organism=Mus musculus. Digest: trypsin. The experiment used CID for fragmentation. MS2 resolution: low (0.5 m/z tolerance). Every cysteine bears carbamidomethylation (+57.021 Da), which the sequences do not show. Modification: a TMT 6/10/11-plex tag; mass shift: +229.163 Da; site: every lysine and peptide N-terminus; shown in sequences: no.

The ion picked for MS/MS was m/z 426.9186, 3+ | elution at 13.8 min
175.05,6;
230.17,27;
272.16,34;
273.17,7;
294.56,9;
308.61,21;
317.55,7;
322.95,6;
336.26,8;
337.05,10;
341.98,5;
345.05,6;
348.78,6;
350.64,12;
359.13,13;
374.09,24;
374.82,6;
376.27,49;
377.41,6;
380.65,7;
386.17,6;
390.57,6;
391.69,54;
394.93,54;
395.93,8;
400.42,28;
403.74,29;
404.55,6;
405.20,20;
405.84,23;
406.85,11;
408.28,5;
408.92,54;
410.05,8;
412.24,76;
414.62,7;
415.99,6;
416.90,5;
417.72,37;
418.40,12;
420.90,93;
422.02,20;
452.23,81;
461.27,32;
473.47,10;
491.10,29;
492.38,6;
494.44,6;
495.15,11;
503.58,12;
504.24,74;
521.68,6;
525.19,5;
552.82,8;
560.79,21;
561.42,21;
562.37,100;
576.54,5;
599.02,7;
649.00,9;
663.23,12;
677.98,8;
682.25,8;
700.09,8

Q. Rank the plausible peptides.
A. RTETADK (almost certain, 98%)

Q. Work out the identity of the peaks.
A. 308.61 -> b3++, 359.13 -> b4++ or y1-NH3+, 376.27 -> y1+, 377.41 -> y1+ isotope, 394.93 -> b5++, 420.90 -> precursor-H2O+++, 452.23 -> b6++, 491.10 -> y2+, 562.37 -> y3+, 663.23 -> y4+

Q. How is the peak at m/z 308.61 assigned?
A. The identity of the m/z 308.61 peak is b3++: the first 3 residues (RTE), charge 2+.

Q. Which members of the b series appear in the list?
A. b3, b5 and b6.